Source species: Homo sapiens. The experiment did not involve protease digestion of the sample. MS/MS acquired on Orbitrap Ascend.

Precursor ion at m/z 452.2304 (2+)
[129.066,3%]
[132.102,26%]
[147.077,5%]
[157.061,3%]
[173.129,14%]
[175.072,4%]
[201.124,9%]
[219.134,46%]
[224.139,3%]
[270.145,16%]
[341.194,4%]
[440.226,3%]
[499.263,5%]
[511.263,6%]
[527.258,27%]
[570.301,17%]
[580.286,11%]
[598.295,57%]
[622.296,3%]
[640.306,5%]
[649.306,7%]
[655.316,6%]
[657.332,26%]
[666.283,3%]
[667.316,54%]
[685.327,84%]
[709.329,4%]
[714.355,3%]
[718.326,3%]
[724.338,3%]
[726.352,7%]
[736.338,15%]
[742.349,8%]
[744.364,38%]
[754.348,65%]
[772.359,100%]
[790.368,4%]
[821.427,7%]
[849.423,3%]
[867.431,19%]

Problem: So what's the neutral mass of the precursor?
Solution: (m/z − 1.00728) × 2 = 902.446 Da.

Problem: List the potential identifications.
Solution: {"SPRGEASSL": "99%"}

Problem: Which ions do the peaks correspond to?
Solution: y(1) 132.10, y(2) 219.13, b(3) 341.19, b(5) 527.26, b(6) 598.30, b(7) 685.33, b(8) 772.36, y(2)-18 201.12, b(6)-18 580.29, b(7)-18 667.32, b(8)-18 754.35, a(5) 499.26, a(6) 570.30, a(7) 657.33, a(8) 744.36, int. SS-28 147.08, int. SS-18 157.06, int. SS 175.07, int. PRGE 440.23, int. PRGEA 511.26

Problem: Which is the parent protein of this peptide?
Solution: YY1-associated factor 2 (YAF2, Q8IY57), residues 167 to 175.

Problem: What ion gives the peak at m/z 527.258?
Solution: What appears at m/z 527.258 is b(5), namely the first 5 residues (SPRGE), charge 1+.